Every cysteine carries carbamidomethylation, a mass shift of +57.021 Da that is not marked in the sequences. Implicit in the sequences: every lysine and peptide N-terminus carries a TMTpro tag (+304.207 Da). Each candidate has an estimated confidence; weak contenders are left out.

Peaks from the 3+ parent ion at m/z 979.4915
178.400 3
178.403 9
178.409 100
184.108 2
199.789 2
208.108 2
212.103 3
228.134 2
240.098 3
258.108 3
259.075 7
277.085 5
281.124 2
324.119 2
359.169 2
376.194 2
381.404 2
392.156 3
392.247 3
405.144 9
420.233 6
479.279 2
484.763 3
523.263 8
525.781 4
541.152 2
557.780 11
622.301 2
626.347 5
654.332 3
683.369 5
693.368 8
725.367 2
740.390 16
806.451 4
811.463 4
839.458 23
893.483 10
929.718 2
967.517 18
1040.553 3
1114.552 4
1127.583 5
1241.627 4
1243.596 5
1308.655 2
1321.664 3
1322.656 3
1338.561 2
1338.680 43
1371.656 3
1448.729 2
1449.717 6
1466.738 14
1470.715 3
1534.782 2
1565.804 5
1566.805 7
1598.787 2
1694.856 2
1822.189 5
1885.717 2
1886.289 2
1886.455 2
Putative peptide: SSFGGVQM[+15.9949]EQVQPNSFSLGIFNSR, 0.99
Mods: oxidation on M8; Elemental formula: C122[13C]7H199N33[15N]2O41S; Cleavages seen: 20 of 23; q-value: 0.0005; Organism: Homo sapiens; Order not fixed by the main ion series: G19-I20, N22-R24
Peak assignments:
ion	m/z
internal PN-CO	184.11
internal PN	212.10
internal VQ	228.13
internal EQ-H2O	240.10
internal EQ	258.11
internal M[+15.9949]E-H2O	259.08
internal M[+15.9949]E	277.09
y3-NH3	359.17
y3	376.19
b1	392.25
internal QM[+15.9949]E	405.14
b2	479.28
y4	523.26
b3	626.35
b4	683.37
y6	693.37
y13-NH3 2+	725.37
b5	740.39
y7	806.45
a6	811.46
b6	839.46
y8	893.48
b7	967.52
y9	1040.55
b8	1114.55
y10	1127.58
y11	1241.63
b9	1243.60
y12-NH3	1321.66
y12	1338.68
b10	1371.66
y13-H2O	1448.73
y13-NH3	1449.72
y13	1466.74
b11	1470.72
b12-CH4SO	1534.78
y14	1565.80
y14 13C	1566.81
b12	1598.79

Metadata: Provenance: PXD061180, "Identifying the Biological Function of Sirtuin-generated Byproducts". Species sampled: Homo sapiens. Recorded for this sample: strain: HCT116; material: cell lysate; extract: soluble fraction after 48-58 °C heat gradient; multiplexed treatments: water control, O-acetyl-ADP-ribose, ADP-ribose, nicotinamide, NAD, AMP (1 mM each). Digestion enzyme: trypsin. Precursors were fragmented using HCD; instrument: Orbitrap Fusion Lumos.